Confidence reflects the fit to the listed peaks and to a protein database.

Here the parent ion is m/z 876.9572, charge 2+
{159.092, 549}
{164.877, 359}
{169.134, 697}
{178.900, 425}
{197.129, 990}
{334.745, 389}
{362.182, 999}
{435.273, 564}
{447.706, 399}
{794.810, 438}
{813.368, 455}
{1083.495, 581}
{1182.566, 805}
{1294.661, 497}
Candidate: PVVYLVNMSEADFIR (0.50)
Measured neutral mass: 1751.900 Da
Ion assignments: a2 (169.134), b2 (197.129), y3 (435.273), y11 (1294.661)

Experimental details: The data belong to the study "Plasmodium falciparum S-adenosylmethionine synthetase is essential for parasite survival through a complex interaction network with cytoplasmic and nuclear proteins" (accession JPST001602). Sample conditions: organism: Plasmodium falciparum; strain: NF54; extract: streptavidin pull-down of biotinylated proteins; method: nanoLC-MS/MS Orbitrap Exploris 480 DDA positive mode. The digesting enzyme was trypsin. MS/MS fragmentation: HCD.